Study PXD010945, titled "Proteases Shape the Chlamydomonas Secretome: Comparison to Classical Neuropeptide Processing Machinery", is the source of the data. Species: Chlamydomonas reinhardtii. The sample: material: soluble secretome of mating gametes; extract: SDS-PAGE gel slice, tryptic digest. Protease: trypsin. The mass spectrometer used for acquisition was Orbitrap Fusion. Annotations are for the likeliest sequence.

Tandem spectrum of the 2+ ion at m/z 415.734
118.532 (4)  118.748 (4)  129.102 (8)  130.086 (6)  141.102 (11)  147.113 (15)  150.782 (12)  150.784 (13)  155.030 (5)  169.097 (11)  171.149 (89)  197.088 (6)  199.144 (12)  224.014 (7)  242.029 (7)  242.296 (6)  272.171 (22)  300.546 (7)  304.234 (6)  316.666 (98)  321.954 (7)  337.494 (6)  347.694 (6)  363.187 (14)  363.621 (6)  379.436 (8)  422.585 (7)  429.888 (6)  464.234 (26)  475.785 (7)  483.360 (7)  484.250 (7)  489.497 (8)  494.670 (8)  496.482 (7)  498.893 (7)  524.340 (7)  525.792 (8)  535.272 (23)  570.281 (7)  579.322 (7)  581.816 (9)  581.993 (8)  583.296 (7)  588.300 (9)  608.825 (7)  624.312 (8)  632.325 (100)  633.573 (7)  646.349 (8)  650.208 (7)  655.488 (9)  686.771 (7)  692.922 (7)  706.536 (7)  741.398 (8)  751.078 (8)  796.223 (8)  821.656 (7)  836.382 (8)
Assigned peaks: 129.102 y1-18, 130.086 y1-17, 141.102 int PA-28, 147.113 y1, 169.097 int PA, 171.149 a2, 199.144 b2, 316.666 y6(2+), 363.187 y3, 464.234 y4, 535.272 y5, 632.325 y6
Candidate: VVPATSEK
Assignment confidence: confident
Mods: none
Formula: C36H63N9O13
Theoretical neutral mass: 829.4545 Da
Bond coverage: 5 of 7
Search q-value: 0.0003
From protein: Calreticulin (Q9STD3)
Location: 113-120
Protein's organism: Chlamydomonas reinhardtii
Observed mass: 829.453 Da
Order not fixed by the main ion series: S6-E7